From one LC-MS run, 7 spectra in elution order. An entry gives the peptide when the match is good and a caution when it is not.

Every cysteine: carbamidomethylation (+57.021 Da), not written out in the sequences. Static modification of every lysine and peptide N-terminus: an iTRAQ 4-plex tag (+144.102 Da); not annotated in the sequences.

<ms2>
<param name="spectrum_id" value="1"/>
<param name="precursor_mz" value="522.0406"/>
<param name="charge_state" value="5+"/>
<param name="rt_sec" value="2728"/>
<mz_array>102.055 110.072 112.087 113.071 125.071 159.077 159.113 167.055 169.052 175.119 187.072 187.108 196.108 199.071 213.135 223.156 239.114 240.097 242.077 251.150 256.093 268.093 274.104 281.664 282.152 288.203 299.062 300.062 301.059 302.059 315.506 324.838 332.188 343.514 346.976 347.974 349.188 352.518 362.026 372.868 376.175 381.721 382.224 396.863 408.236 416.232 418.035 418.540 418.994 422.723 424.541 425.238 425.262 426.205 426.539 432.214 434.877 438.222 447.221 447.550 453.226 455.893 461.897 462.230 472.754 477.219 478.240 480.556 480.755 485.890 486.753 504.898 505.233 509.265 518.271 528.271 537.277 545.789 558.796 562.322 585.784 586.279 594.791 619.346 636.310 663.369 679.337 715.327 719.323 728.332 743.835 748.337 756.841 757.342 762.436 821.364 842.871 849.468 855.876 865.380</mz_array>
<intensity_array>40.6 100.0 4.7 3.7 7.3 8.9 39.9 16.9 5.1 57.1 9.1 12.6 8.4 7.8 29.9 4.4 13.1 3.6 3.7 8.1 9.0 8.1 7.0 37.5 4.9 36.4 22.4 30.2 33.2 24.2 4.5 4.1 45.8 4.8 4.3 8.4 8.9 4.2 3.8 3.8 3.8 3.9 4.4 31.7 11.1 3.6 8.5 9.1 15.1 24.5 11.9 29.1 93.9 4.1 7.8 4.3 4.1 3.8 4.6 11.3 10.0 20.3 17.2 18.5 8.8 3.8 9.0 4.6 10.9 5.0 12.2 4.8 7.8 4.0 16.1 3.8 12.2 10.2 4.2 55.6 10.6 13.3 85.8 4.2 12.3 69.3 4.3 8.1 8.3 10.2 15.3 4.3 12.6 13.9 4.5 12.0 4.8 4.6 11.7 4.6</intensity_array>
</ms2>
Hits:
1. ERREEQTDT(ph)SDGESVTHHIR (75%)
2. ERREEQTDTS(ph)DGESVTHHIR (10%)
3. ERREEQT(ph)DTSDGESVTHHIR (10%)
The doubt is over which residue is modified.
Fragment ions, taking the likeliest candidate: 102.055 E immonium | 110.072 H immonium | 112.087 R-17 immonium | 159.077 internal GE-28 | 159.113 internal SV-28 | 175.119 y1 | 187.072 internal GE | 187.108 internal SV | 213.135 y3^2+ | 223.156 internal HI-28 | 239.114 internal TH | 251.150 internal HI | 256.093 internal GES-18 | 274.104 internal GES | 281.664 y4^2+ | 282.152 b5^3+ | 288.203 y2 | 324.838 b6^3+ | 332.188 y5^2+ | 376.175 internal THH | 381.721 y6^2+ | 396.863 b8^3+ | 408.236 y3-17 | 416.232 y7-18^2+ | 422.723 b5^2+ | 425.238 y7^2+ | 425.262 y3 | 478.240 b6-17^2+ | 480.755 y8-18^2+ | 486.753 b6^2+ | 509.265 y9-18^2+ | 518.271 y9^2+ | 528.271 b7-18^2+ | 537.277 b7^2+ | 562.322 y4 | 585.784 b8-18^2+ | 586.279 b8-17^2+ | 594.791 b8^2+ | 636.310 b9-98^2+ | 663.369 y5 | 762.436 y6 | 849.468 y7

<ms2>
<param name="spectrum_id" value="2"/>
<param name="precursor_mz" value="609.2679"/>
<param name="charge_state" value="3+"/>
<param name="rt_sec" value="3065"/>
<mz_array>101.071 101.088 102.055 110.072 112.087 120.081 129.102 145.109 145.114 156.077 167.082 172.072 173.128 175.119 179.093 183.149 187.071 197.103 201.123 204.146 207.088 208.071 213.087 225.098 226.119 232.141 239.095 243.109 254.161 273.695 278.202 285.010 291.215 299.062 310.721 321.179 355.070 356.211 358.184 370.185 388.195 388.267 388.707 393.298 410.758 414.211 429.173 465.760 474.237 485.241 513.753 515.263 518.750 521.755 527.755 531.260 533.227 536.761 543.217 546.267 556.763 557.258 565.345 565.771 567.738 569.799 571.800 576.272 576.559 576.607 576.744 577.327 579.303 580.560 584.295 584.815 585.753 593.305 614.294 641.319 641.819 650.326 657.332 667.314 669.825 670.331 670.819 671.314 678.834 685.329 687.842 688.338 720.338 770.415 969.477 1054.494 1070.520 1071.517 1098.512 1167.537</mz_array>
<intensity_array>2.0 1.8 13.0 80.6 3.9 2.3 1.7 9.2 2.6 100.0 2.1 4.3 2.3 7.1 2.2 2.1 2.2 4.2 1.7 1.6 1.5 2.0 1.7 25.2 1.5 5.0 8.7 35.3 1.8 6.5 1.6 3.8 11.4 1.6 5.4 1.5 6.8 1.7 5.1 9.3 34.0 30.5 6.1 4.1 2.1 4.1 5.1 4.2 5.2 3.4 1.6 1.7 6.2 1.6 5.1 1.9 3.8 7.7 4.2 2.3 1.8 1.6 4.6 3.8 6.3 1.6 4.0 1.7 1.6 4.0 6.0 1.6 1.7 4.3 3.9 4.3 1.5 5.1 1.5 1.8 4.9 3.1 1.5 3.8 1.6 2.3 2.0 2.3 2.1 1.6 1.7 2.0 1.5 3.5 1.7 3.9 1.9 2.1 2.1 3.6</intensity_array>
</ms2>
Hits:
1. SSS(ph)PRGEASSLNGESH (80%)
2. SS(ph)SPRGEASSLNGESH (15%)
The doubt is over which residue is modified.
Fragment ions, taking the likeliest candidate: 102.055 E immonium | 110.072 H immonium | 112.087 R-17 immonium | 145.109 whole tag | 156.077 y1 | 172.072 internal NG | 173.128 internal SL-28 | 187.071 internal GE | 201.123 internal SL | 204.146 a1 | 225.098 y2-18 | 232.141 b1 | 243.109 y2 | 254.161 internal PR | 321.179 b5-98^2+ | 388.195 b3-98 | 414.211 b7-98^2+ | 429.173 y4 | 533.227 b9-18^2+ | 536.761 b10-98^2+ | 543.217 y5 | 576.607 parent-98^3+ | 576.744 b10-18^2+ | 585.753 b10^2+ | 593.305 b11-98^2+ | 650.326 b12-98^2+ | 670.819 y13^2+ | 678.834 b13-98^2+

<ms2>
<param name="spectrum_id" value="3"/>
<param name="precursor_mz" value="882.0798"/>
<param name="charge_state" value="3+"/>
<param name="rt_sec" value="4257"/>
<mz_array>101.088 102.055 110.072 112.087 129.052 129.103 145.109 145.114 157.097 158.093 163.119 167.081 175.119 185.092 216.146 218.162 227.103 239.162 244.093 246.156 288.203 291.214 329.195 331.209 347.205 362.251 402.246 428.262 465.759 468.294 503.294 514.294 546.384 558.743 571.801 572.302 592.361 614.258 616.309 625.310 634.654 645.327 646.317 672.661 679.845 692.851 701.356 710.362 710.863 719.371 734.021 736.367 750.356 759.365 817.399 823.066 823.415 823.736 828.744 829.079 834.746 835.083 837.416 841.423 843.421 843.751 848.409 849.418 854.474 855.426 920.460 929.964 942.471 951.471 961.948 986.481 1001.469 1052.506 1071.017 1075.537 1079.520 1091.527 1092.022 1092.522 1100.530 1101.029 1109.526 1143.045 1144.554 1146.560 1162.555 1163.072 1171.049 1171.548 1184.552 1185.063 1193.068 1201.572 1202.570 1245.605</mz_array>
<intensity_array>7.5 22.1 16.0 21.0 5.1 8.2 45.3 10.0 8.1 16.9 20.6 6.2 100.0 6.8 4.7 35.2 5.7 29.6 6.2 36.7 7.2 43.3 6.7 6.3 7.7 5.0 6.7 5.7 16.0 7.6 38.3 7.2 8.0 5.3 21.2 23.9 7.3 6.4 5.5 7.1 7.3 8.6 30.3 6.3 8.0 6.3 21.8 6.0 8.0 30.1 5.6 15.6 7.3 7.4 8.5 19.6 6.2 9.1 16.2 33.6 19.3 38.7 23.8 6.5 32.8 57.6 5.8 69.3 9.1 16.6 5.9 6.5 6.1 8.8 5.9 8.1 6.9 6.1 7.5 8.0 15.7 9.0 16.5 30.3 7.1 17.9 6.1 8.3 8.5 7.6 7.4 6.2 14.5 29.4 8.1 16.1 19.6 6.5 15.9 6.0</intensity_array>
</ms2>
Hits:
1. TTPSDVERDRT(ph)SLNESEATGVR (75%)
2. TTPS(ph)DVERDRTSLNESEATGVR (10%)
3. TTPSDVERDRTS(ph)LNESEATGVR (10%)
The doubt is over which residue is modified.
Fragment ions, taking the likeliest candidate: 102.055 E immonium | 112.087 R-17 immonium | 145.109 whole tag | 158.093 y1-17 | 175.119 y1 | 218.162 a1 | 246.156 b1 | 329.195 b2-18 | 331.209 y3 | 347.205 b2 | 503.294 y5 | 646.317 b5 | 692.851 b11-98^2+ | 701.356 y7-18 | 719.371 y7 | 736.367 b12-98^2+ | 848.409 y8 | 849.418 parent-98^3+ | 1075.537 y10 | 1100.530 y20-98^2+ | 1101.029 y20-98^2+ 13C | 1144.554 y11-18 | 1245.605 y12-98

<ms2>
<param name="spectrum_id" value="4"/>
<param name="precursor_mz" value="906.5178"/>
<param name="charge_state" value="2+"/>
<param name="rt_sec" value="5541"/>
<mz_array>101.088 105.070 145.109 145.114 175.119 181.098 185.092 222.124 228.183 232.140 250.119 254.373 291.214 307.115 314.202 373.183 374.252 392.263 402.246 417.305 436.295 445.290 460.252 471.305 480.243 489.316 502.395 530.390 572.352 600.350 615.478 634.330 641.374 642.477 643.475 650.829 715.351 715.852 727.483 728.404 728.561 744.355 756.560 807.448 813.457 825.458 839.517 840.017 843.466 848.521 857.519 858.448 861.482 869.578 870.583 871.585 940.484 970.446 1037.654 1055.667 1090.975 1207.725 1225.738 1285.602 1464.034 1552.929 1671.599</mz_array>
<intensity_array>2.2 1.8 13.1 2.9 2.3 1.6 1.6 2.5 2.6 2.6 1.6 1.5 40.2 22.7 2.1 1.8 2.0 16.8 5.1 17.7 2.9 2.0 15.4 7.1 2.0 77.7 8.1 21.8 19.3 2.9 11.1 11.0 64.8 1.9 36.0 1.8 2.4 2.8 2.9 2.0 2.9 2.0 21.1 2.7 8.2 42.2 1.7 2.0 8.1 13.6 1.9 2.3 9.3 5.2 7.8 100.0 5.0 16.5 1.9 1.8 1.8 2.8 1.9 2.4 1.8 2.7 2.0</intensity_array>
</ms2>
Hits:
1. KLLLDPSST(ph)PTK (95%)
PTMs: phosphorylation on T9 | Calculated monoisotopic mass: 1811.0171 Da | Bonds covered: 9 of 11
Fragment ions: 145.109 whole tag | 185.092 internal PS | 291.214 y1 | 374.252 y2-18 | 392.263 y2 | 417.305 b1 | 471.305 y3-18 | 489.316 y3 | 502.395 a2 | 530.390 b2 | 572.352 y4-98 | 615.478 a3 | 643.475 b3 | 728.561 a4 | 756.560 b4 | 843.466 y7-98 | 871.585 b5 | 1037.654 b7-18 | 1055.667 b7 | 1225.738 b9-98

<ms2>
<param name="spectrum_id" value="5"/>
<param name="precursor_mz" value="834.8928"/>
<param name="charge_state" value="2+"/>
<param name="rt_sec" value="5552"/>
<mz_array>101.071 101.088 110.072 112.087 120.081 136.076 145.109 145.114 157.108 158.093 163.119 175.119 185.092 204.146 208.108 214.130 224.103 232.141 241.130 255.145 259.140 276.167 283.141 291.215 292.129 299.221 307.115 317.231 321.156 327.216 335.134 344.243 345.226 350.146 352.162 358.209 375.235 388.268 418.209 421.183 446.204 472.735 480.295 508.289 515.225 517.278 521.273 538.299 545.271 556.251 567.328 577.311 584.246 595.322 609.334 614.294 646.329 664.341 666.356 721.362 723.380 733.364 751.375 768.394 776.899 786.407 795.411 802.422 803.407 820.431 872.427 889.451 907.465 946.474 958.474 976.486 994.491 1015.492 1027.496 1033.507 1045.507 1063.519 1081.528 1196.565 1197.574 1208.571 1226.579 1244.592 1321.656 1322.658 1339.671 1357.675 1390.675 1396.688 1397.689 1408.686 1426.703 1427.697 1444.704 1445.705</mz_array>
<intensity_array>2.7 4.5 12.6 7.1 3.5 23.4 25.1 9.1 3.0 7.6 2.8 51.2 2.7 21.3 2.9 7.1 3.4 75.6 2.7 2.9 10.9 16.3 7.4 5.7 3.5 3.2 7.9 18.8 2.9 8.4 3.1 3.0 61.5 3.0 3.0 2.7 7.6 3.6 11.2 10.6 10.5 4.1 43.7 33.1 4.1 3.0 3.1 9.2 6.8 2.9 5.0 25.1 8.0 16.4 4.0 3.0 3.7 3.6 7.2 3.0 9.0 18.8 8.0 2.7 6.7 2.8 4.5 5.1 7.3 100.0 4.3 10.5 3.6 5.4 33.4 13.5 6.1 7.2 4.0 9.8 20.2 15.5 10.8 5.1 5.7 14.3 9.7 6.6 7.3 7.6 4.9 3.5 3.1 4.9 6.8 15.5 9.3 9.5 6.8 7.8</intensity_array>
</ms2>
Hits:
1. SLYSSS(ph)PGGAYVTR (60%)
2. SLYSS(ph)SPGGAYVTR (35%)
The doubt is over which residue is modified.
Fragment ions, taking the likeliest candidate: 112.087 R-17 immonium | 136.076 Y immonium | 145.109 whole tag | 157.108 y1-18 | 158.093 y1-17 | 175.119 y1 | 204.146 a1 | 232.141 b1 | 259.140 y2-17 | 276.167 y2 | 283.141 internal PGGA | 292.129 internal GAY | 317.231 a2 | 327.216 b2-18 | 345.226 b2 | 358.209 y3-17 | 375.235 y3 | 446.204 internal PGGAY | 480.295 a3 | 508.289 b3 | 521.273 y4-17 | 538.299 y4 | 545.271 internal PGGAYV | 567.328 a4 | 577.311 b4-18 | 595.322 b4 | 609.334 y5 | 664.341 b5-18 | 666.356 y6 | 723.380 y7 | 751.375 b6-98 | 802.422 y8-18 | 803.407 y8-17 | 820.431 y8 | 889.451 y9-98 | 976.486 y10-98 | 1033.507 b10-98 | 1063.519 y11-98 | 1196.565 b11-98 | 1197.574 b11-98 13C | 1226.579 y12-98 | 1339.671 y13-98 | 1396.688 b13-98 | 1397.689 b13-98 13C

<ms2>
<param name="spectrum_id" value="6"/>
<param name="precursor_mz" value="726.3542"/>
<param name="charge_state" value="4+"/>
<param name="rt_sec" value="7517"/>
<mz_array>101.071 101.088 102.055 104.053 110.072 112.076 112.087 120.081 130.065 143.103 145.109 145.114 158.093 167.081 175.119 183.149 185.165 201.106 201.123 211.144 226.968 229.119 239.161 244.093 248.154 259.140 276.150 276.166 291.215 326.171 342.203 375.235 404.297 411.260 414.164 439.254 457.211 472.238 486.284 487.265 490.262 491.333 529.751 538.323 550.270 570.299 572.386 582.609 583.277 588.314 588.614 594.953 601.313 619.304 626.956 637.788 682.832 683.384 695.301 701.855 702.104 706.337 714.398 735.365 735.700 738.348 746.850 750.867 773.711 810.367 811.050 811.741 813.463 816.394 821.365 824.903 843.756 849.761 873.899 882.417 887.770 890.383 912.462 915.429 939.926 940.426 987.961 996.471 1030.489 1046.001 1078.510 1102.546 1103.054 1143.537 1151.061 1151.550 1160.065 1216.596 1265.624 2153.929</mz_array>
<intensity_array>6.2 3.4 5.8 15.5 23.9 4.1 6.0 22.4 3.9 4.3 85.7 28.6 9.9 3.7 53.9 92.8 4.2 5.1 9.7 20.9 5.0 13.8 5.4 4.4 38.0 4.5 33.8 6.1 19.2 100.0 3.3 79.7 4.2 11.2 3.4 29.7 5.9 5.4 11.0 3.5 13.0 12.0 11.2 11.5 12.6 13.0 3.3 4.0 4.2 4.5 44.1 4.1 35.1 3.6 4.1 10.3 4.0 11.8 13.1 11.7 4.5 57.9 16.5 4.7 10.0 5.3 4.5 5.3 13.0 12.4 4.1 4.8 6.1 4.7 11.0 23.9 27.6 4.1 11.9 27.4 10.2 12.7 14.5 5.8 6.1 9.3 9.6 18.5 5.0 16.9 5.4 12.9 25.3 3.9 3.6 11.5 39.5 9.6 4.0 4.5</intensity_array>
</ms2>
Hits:
1. MPIDLVIDDREGGSKS(ph)DSEDVTR (80%)
2. MPIDLVIDDREGGS(ph)KSDSEDVTR (10%)
The doubt is over which residue is modified.
Fragment ions, taking the likeliest candidate: 102.055 E immonium | 104.053 M immonium | 112.087 R-17 immonium | 145.109 whole tag | 158.093 y1-17 | 175.119 y1 | 244.093 internal EGG | 248.154 a1 | 259.140 y2-17 | 276.150 b1 | 276.166 y2 | 326.171 internal PID | 342.203 internal IDL | 375.235 y3 | 439.254 internal PIDL | 486.284 b3 | 490.262 y4 | 538.323 internal PIDLV | 601.313 b4 | 619.304 y5 | 701.855 parent-98^4+ | 702.104 parent-98^4+ 13C | 706.337 y6 | 714.398 b5 | 746.850 y13-98^2+ | 813.463 b6 | 821.365 y7 | 824.903 y14-98^2+ | 873.899 y14^2+ | 882.417 y15-98^2+ | 890.383 y8-98 | 939.926 y16-98^2+ | 940.426 y16-98^2+ 13C | 996.471 y17-98^2+ | 1046.001 y18-98^2+ | 1102.546 y19-98^2+ | 1103.054 y19-98^2+ 13C | 1160.065 y20-98^2+ | 1216.596 y21-98^2+

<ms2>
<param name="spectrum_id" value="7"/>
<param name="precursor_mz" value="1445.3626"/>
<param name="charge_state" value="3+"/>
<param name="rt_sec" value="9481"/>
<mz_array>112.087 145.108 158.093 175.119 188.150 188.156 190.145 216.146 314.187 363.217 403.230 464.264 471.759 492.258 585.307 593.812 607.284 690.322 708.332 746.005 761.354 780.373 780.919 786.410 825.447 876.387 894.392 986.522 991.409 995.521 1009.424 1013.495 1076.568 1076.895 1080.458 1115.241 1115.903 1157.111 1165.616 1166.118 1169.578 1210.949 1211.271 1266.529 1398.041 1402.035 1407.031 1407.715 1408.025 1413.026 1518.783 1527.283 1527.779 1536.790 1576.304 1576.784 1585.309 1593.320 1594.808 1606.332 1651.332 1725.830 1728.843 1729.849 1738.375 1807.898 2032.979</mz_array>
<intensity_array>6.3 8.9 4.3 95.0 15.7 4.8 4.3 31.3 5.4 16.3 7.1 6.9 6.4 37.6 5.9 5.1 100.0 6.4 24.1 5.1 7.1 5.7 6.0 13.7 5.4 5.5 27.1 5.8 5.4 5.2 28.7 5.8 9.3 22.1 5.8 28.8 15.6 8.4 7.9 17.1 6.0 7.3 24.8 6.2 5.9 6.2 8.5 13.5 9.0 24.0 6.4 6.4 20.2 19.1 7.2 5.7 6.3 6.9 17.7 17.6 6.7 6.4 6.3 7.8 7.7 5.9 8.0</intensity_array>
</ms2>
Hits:
1. AFEDTADDAGELIEERPPFPAATAPLAQPERGSLGS(ph)LDR (55%)
2. AFEDTADDAGELIEERPPFPAATAPLAQPERGS(ph)LGSLDR (25%)
3. AFEDTADDAGELIEERPPFPAAT(ph)APLAQPERGSLGSLDR (10%)
The doubt is over which residue is modified.
Fragment ions, taking the likeliest candidate: 112.087 R-17 immonium | 145.108 whole tag | 158.093 y1-17 | 175.119 y1 | 188.150 a1 | 216.146 b1 | 363.217 b2 | 403.230 y3 | 464.264 a3 | 471.759 y9-98^2+ | 492.258 b3 | 585.307 internal PFPAAT | 607.284 b4 | 690.322 b5-18 | 708.332 b5 | 761.354 b6-18 | 786.410 y8-98 | 876.387 b7-18 | 894.392 b7 | 991.409 b8-18 | 1009.424 b8 | 1080.458 b9 | 1165.616 y23-98^2+ | 1166.118 y23-98^2+ 13C | 1266.529 b11 | 1728.843 y16-18 | 1729.849 y16-18 13C

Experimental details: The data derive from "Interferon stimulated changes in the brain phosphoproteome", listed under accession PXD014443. Biological source: Mus musculus. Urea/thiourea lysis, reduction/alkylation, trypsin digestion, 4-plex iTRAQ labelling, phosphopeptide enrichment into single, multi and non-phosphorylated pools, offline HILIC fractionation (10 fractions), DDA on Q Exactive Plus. Experimental condition: material: primary astrocytes; extract: singly phosphorylated peptides; fraction: 2. Digest: trypsin.